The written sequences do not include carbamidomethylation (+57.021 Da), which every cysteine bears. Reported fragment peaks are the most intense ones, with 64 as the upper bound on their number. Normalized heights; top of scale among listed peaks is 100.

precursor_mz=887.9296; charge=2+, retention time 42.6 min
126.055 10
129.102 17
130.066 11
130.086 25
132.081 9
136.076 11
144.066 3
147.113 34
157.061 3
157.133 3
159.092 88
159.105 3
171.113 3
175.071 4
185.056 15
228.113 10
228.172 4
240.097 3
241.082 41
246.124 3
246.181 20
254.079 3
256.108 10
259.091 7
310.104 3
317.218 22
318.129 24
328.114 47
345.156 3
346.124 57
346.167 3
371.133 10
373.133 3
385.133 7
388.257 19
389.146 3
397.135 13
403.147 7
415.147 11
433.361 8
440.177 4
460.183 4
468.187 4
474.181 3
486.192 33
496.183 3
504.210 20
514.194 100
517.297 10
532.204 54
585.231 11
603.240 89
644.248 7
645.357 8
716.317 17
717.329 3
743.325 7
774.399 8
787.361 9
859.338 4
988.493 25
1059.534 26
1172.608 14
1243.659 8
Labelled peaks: 514.194 (b4-H2O+), 603.240 (b5+), 159.092 (immonium W), 346.124 (b3+), 532.204 (b4+), 328.114 (b3-H2O+), 241.082 (b2-H2O+), 147.113 (y1+), 1059.534 (y10+), 988.493 (y9+), 130.086 (y1-NH3+), 318.129 (a3+), 317.218 (y3+), 504.210 (a4+), 246.181 (y2+), 388.257 (y4+), 129.102 (y1-H2O+), 1172.608 (y11+), 585.231 (b5-H2O+), 371.133 (internal DSW-H2O), 517.297 (y5+), 787.361 (b7+), 1243.659 (y12+), 774.399 (y7+), 645.357 (y6+), 259.091 (b2+), 228.172 (y2-H2O+), 460.183 (internal DSWA), 144.066 (b1+), 373.133 (internal DEQ), 171.113 (internal AV), 389.146 (internal DSW), 345.156 (internal SWA)
Proposed peptide: [+42.0106]-TDSWALAVDEQEAAVK [confident, 99%]
Modified residues: acetylation on the N-terminus
Elemental formula: C77H119N19O29
Calculated monoisotopic mass: 1773.8421 Da
Mass error: +1.4 ppm
Share of listed intensity explained: 78%
Bond coverage: 14 of 15
Taxon: Homo sapiens
Measured neutral mass: 1773.845 Da
Order taken from the database: V8-D9

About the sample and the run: organism=Homo sapiens. Frag. method: HCD.